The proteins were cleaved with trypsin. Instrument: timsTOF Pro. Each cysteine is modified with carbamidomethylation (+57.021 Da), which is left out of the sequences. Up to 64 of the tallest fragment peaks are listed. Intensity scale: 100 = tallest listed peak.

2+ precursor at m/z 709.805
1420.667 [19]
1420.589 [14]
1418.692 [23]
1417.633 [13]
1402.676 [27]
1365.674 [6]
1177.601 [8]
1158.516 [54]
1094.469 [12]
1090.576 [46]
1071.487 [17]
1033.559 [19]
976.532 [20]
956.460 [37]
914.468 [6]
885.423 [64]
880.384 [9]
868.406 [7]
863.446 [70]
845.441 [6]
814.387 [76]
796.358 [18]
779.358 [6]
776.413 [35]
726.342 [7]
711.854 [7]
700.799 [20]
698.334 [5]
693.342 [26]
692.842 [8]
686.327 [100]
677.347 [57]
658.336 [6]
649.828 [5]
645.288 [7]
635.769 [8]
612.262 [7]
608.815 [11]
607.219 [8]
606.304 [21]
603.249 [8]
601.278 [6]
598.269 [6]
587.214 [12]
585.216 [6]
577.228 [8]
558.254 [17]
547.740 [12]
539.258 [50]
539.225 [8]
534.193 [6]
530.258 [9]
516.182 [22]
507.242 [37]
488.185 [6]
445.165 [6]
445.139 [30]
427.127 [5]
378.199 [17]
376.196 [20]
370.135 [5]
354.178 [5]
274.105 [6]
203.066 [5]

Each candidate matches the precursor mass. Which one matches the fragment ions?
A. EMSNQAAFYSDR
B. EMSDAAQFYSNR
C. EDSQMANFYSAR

The answer is B.

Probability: 99%
Identified fragments: 203.066 = internal SD; 274.105 = internal SDA; 376.196 = y3; 445.139 = b4-H2O; 516.182 = b5-H2O; 534.193 = b5; 539.258 = y4; 587.214 = b6-H2O; 645.288 = y11²⁺; 686.327 = y5; 700.799 = prec-H2O²⁺; 814.387 = y6; 885.423 = y7; 956.460 = y8; 1071.487 = y9; 1158.516 = y10